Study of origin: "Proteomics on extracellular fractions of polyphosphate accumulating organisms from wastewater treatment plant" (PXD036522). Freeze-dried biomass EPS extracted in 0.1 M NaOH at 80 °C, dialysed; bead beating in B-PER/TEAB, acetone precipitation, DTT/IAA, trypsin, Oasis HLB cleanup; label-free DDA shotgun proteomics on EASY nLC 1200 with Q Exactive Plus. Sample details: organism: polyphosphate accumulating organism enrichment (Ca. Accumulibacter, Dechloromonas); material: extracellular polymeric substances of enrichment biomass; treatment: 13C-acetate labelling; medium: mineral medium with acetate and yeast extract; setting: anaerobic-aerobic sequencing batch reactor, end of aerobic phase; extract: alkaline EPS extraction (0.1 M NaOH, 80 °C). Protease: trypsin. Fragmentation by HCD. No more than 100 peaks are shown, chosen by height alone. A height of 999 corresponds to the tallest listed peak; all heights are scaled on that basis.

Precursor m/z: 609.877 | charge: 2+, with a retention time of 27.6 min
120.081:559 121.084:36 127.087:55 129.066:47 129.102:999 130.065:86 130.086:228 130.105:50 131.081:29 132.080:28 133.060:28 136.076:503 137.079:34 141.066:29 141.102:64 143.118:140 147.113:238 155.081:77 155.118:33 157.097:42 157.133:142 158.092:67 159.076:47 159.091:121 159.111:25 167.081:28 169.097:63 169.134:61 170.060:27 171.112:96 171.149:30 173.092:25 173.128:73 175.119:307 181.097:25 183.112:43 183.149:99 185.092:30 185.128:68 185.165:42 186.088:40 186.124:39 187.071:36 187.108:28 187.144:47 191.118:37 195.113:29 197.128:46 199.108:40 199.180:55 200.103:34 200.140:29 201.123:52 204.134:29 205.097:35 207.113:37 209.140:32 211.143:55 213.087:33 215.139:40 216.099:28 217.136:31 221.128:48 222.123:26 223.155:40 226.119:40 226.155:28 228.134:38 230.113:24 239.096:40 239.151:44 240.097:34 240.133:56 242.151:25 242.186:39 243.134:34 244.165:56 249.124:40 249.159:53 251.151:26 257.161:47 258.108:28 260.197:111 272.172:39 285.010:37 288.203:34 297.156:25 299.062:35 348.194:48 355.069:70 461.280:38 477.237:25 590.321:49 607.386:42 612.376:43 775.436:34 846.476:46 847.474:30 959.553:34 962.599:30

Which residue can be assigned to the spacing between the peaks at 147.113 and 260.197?
Gap of 113.084 observed, consistent with residue mass 113.084 for leucine or isoleucine (L/I).

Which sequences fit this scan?
KQELIYAILK, near certain

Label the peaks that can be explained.
129.102 y1-H2O | 130.086 y1-NH3 | 130.105 y1-H2O M+1 | 136.076 immonium Y | 137.079 immonium Y M+1 | 147.113 y1 | 239.151 b2-H2O | 240.133 b2-NH3 | 242.186 y2-H2O | 257.161 b2 | 260.197 y2 | 348.194 int(IYA) | 461.280 int(LIYA) | 607.386 y5 | 612.376 b5 | 775.436 b6 | 846.476 b7 | 847.474 b7 M+1 | 959.553 b8 | 962.599 y8

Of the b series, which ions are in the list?
b2, b5, b6, b7 and b8.

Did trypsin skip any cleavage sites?
It contains 1, located after K1.

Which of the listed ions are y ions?
y1, y2, y5 and y8.